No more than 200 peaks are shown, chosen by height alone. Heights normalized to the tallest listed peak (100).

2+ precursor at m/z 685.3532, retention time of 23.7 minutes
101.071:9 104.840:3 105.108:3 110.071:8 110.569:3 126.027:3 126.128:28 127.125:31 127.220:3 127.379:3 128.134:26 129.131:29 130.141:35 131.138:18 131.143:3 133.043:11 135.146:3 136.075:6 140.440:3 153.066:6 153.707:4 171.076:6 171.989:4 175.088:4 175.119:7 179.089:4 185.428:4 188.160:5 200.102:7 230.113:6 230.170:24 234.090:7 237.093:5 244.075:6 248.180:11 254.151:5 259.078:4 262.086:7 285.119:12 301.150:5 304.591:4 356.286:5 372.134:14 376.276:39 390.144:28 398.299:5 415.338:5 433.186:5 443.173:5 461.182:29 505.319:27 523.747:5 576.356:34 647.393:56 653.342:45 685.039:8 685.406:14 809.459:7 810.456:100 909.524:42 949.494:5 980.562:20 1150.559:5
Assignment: C[Carbamidomethyl]TQAVYAAEK[TMT6plex]
Confidence in the match: high, 99%
Also possible: none found
PTMs: carbamidomethylation on C1 and a TMT 6/10/11-plex tag on K10
Molecular formula: C56[13C]4H97N14[15N]O19S
Error: +0.6 ppm
Intensity explained: 75%
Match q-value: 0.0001
Protein match: Cysteine and glycine-rich protein 1 (CSRP1, A0ABI7W8H2)
Location: 176-185
Species: Felis catus
Fragment matches:
810.456  y5
647.393  y4
909.524  y6
376.276  y1
130.141  reporter ion
576.356  y3
127.125  reporter ion
129.131  reporter ion
461.182  b4
390.144  b3
126.128  reporter ion
505.319  y2
128.134  reporter ion
230.170  whole tag
980.562  y7
131.138  reporter ion
372.134  b3-H2O
133.043  a1
101.071  Imm-Q
262.086  b2
200.102  internal QA
234.090  a2
136.075  Imm-Y
244.075  b2-H2O
230.113  internal TQ
443.173  b4-H2O
301.150  internal TQA
433.186  a4
131.143  reporter ion

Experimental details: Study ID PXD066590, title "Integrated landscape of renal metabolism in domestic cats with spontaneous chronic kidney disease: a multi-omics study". The material is from Felis catus. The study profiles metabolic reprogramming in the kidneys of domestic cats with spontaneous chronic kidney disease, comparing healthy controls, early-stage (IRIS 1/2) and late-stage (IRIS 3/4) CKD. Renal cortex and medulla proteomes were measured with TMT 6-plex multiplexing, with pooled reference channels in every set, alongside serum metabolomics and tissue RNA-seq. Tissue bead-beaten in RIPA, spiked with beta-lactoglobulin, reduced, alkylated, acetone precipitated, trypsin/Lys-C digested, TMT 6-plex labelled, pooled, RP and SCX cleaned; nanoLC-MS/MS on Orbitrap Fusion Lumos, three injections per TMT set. Sample details: material: kidney medulla. Enzyme used for proteolysis: trypsin. Instrument of acquisition: Orbitrap Fusion Lumos.